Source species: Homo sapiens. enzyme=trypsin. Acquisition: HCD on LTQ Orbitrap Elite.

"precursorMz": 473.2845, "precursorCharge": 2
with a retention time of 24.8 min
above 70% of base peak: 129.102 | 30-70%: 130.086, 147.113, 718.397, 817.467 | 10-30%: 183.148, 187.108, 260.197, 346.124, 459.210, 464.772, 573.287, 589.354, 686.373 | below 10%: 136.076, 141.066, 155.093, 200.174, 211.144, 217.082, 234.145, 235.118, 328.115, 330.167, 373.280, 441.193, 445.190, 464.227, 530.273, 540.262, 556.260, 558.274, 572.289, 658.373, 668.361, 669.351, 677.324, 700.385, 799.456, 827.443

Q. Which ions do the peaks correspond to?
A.
y1 +K	147.113
y2 +I	260.197
y3 +L	373.280
y5 +SE	589.354
y6 +E	718.397
y7 +V	817.467
b5	573.287
b6 +L	686.373
b7 +I	799.456
y1-H2O	129.102
y1-NH3	130.086
y6-H2O	700.385
b2-NH3	211.144
b5-NH3	556.260
b6-H2O	668.361
b6-NH3	669.351
a2	200.174
a6	658.373
prec-NH3++	464.772
internal ES	217.082
internal ESE-H2O	328.115
internal SEL	330.167
internal ESE	346.124
internal VESE	445.190
internal ESEL	459.210

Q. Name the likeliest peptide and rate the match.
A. KVESELIK
Confidence: 0.99

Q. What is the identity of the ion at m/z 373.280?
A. m/z 373.280 is assigned as y3, that is, the last 3 residues (LIK), charge 1+.

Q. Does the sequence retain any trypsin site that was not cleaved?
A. Number missed: 1, directly after K1.

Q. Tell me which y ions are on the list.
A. y1, y2, y3, y5, y6 and y7.